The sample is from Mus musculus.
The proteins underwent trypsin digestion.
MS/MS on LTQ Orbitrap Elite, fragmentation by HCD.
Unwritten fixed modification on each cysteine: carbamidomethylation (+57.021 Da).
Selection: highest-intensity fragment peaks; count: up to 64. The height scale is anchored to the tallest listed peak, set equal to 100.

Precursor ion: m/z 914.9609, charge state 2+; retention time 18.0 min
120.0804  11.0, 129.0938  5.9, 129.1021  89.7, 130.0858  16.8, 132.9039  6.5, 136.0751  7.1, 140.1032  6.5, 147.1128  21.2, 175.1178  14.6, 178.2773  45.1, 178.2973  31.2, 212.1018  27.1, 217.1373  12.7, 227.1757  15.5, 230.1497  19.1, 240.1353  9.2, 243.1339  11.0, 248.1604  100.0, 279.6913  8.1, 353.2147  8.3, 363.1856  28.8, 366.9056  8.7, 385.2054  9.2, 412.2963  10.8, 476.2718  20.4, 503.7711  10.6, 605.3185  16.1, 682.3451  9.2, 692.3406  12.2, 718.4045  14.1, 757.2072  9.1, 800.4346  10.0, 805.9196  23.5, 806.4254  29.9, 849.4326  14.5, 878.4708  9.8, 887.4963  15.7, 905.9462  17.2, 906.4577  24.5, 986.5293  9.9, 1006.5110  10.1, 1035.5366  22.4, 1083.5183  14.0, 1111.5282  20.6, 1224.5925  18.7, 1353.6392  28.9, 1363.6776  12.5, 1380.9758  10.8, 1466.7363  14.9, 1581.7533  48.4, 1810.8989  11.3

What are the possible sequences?
MSPNPDREAILELDTK (confidence 0.99)

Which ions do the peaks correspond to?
{"y2": 248.1604, "y1-H2O": 129.1021, "b14": 1581.7533, "y14++ isotope": 806.4254, "b12": 1353.6392, "y3": 363.1856, "PN internal": 212.1018, "parent-NH3++": 906.4577, "y14++": 805.9196, "y1": 147.1128, "b10": 1111.5282, "y4": 476.2718, "y2-H2O": 230.1497, "b11": 1224.5925, "parent-H2O++": 905.9462, "y1-NH3": 130.0858, "y5": 605.3185, "IL internal": 227.1757, "b13": 1466.7363, "y15++": 849.4326, "y6": 718.4045, "a10": 1083.5183, "LE internal": 243.1339}

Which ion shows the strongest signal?
For m/z 248.1604, the assignment is y2: the last 2 residues (TK), charge 1+.

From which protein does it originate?
Tetratricopeptide repeat protein 21B (Ttc21b, Q0HA38), residues 83 to 98.

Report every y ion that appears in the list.
y1, y2, y3, y4, y5, y6, y14 and y15.